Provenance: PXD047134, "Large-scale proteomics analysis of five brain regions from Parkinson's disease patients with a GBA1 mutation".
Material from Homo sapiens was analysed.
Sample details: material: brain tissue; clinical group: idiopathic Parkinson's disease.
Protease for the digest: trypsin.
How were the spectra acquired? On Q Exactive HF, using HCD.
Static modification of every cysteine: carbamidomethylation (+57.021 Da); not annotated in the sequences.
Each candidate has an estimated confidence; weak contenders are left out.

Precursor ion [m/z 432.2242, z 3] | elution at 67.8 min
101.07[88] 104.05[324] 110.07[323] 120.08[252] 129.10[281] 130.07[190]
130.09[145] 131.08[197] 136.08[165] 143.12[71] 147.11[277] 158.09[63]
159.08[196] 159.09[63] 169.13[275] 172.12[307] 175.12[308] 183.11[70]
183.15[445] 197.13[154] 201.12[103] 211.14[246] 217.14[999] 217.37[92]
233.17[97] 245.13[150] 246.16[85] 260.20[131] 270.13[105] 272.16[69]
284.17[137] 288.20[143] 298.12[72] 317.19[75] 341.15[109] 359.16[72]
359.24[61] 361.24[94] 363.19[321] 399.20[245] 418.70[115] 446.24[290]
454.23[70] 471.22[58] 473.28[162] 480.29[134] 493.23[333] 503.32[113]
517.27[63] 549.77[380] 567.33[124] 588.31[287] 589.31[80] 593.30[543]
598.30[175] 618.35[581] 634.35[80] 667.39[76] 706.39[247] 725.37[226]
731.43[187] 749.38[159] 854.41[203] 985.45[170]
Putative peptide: VPLMEHDNIAR - 0.99
PTMs: none | Chemical formula: C55H91N17O17S | Precursor mass error: +0.6 ppm | Cleavages seen: 10 of 10 | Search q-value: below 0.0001 | Source protein: Bone morphogenetic protein receptor type-2 (BMPR2, Q13873) | Organism: Homo sapiens
Labelled peaks: 104.05 (imm(M)), 110.07 (imm(H)), 158.09 (y1-NH3), 169.13 (a2), 175.12 (y1), 197.13 (b2), 246.16 (y2), 359.24 (y3), 363.19 (y6²⁺), 399.20 (y10³⁺), 418.70 (y7-H2O²⁺), 473.28 (y4), 493.23 (y8²⁺), 549.77 (y9²⁺), 588.31 (y5), 598.30 (y10²⁺), 725.37 (y6), 854.41 (y7), 985.45 (y8)
Probably co-isolated: SALFEAAR/2 at m/z 432.73, with 159.08 (b2), 317.19 (y3), 446.24 (y4), 593.30 (y5), 706.39 (y6)